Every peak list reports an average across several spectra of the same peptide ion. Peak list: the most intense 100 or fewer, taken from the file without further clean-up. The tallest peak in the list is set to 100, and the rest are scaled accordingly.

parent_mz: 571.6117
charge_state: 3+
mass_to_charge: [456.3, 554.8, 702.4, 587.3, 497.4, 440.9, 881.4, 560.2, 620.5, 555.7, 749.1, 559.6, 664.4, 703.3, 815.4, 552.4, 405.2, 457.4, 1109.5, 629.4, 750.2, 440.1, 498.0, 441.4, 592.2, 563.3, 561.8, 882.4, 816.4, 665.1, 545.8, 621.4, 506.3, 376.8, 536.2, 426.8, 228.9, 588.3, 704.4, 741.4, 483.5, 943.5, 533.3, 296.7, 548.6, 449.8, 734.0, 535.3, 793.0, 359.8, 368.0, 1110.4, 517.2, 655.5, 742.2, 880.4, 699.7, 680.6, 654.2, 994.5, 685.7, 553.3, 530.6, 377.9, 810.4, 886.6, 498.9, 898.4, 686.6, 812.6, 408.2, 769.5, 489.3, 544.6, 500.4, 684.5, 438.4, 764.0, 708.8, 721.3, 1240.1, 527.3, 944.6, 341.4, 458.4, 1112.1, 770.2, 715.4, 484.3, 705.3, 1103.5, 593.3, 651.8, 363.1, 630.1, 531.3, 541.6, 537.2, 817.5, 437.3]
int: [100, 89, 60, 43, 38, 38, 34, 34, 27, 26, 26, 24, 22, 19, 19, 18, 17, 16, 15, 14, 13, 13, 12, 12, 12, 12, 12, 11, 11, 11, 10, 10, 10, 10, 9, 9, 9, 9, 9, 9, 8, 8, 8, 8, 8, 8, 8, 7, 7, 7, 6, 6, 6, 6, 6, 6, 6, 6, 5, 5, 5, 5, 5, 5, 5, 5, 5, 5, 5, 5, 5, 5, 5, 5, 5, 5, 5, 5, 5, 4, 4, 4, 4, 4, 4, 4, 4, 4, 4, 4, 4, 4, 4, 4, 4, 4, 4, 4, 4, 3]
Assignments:
ion	m/z
y4	456.3
y4++	228.9
y5	587.3
y6	702.4
y7	815.4
y8	886.6
y9	943.5
y10	1103.5
y10++	552.4
y12++	664.4
y15++	793.0
b9	898.4
b9++	449.8
b10++	506.3
b12++	629.4
b6-H2O	592.2
b8-H2O++	405.2
b9-H2O++	440.9
b10-H2O++	497.4
b11-H2O++	554.8
b12-H2O++ or y11++	620.5
y4 13C	457.4
y5 13C	588.3
y6 13C	703.3
y7 13C	816.4
y9 13C	944.6
Match: QSGISHC(+57.02)GALDMPALR
Match confidence: confident, 99%
Calculated mass: 1711.8134 Da | Explained intensity: 51% | Bond coverage: 9 of 15 | From protein: 5-oxoprolinase subunit C (pxpC, P75745) | Residues: 23-38

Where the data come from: Organism(s): Escherichia coli. The experiment used CID for fragmentation. Low-resolution MS/MS; allow 0.5 m/z on fragment masses.